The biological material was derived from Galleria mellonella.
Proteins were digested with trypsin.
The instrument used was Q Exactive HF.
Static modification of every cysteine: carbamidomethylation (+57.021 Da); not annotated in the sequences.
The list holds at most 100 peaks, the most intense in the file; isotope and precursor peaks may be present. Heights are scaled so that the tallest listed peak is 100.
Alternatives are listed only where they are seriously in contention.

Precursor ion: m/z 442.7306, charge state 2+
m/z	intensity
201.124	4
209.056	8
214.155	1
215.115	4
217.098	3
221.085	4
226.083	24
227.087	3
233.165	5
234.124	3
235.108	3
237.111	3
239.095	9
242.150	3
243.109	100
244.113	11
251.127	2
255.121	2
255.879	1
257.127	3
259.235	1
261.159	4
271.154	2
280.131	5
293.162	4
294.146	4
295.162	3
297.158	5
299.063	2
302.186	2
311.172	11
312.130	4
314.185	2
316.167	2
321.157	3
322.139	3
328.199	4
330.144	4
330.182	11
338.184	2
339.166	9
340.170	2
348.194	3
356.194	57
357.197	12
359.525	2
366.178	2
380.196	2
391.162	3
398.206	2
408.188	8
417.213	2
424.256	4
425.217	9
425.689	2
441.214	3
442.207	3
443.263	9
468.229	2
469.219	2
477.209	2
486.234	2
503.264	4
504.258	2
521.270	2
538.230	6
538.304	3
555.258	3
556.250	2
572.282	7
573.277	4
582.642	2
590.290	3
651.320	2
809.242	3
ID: NQIFSIY (prob. 70%)
Precursor neutral mass: 883.447 Da
Matched peaks: 243.109 (b2); 356.194 (b3); 226.083 (b2-NH3); 357.197 (b3 iso1); 330.182 (internal IFS-H2O); 244.113 (b2 iso1); 339.166 (b3-NH3); 572.282 (b5-H2O); 233.165 (internal IF-CO); 573.277 (b5-NH3); 201.124 (internal SI); 215.115 (a2); 503.264 (b4); 261.159 (internal IF); 328.199 (a3); 590.290 (b5); 295.162 (y2); 227.087 (b2-NH3 iso1); 235.108 (internal FS); 217.098 (internal FS-H2O); 348.194 (internal IFS); 242.150 (internal QI); 338.184 (b3-H2O); 486.234 (b4-NH3); 340.170 (b3-NH3 iso1); 214.155 (internal QI-CO)